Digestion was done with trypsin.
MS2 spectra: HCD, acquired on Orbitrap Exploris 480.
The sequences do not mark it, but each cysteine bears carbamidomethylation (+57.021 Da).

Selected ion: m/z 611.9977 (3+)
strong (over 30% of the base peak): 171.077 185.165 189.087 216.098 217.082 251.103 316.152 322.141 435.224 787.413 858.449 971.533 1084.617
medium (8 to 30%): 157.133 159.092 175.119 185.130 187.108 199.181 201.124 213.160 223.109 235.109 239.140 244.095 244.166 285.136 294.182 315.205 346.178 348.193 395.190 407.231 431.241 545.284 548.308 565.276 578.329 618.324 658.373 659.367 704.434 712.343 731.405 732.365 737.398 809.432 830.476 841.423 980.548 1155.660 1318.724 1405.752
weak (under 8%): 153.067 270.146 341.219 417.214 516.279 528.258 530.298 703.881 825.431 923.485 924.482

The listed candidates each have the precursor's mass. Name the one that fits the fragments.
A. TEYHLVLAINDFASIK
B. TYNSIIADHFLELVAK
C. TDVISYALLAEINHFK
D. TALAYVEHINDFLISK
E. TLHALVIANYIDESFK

C. Matching b and y ions: 0 for A, 0 for B, 14 for C, 0 for D and 1 for E.

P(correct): 0.99
Interpreted peaks:
294.182: y2
431.241: y3
545.284: y4
658.373: y5
787.413: y6
858.449: y7
971.533: y8
1084.617: y9
1155.660: y10
578.329: y10^2
1318.724: y11
1405.752: y12
217.082: b2
316.152: b3
528.258: y4-NH3
841.423: y7-NH3
732.365: b7-H2O
189.087: a2
157.133: internal AL-CO
185.130: internal AL
185.165: internal VI-CO
201.124: internal IS
213.160: internal VI
223.109: internal SY-CO
235.109: internal YA
251.103: internal SY
285.136: internal HF
322.141: internal SYA
348.193: internal YAL
435.224: internal ISYA